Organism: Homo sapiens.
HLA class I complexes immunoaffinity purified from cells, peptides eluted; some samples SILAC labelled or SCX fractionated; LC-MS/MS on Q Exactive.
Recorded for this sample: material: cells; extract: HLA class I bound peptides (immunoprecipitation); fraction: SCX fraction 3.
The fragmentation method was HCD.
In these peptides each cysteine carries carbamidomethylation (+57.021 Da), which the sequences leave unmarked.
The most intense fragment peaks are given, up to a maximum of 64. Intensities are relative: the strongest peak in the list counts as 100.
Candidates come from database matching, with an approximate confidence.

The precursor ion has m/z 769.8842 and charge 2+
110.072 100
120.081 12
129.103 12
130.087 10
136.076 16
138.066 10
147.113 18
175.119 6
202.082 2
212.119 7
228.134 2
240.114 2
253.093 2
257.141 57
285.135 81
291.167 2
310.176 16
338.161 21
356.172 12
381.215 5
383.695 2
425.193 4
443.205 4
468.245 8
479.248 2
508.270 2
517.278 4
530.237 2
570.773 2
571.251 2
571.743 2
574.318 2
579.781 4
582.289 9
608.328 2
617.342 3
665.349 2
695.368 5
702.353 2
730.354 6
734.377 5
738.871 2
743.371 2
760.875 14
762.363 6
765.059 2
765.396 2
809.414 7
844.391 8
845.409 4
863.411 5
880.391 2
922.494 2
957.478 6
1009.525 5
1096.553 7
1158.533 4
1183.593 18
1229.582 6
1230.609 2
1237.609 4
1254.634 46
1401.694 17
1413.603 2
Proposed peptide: HFASSSLNLNSAYK
Probability: 99%
Error: +0.9 ppm | Backbone bonds with an ion: 13 of 13 | From protein: Nocturnin (NOCT, Q9UK39) | Position in protein: 336-349 | Measured neutral mass: 1537.754 Da | Order taken from the database: none
Assignments:
| m/z | ion |
|---|---|
| 110.07 | immonium H |
| 120.08 | immonium F |
| 129.10 | y1-H2O+ |
| 130.09 | y1-NH3+ |
| 136.08 | immonium Y |
| 147.11 | y1+ |
| 202.08 | int. NS |
| 228.13 | int. LN |
| 257.14 | a2+ |
| 285.14 | b2+ |
| 310.18 | y2+ |
| 338.16 | b3-H2O+ |
| 356.17 | b3+ |
| 381.22 | y3+ |
| 425.19 | b4-H2O+ |
| 443.21 | b4+ |
| 468.25 | y4+ |
| 479.25 | b9++ |
| 530.24 | b5+ |
| 570.77 | b11-H2O++ |
| 579.78 | b11++ |
| 582.29 | y5+ |
| 695.37 | y6+ |
| 702.35 | a7+ |
| 730.35 | b7+ |
| 760.88 | parent-H2O++ |
| 809.41 | y7+ |
| 844.39 | b8+ |
| 922.49 | y8+ |
| 957.48 | b9+ |
| 1009.53 | y9+ |
| 1096.55 | y10+ |
| 1158.53 | b11+ |
| 1183.59 | y11+ |
| 1229.58 | b12+ |
| 1237.61 | y12-NH3+ |
| 1254.63 | y12+ |
| 1401.69 | y13+ |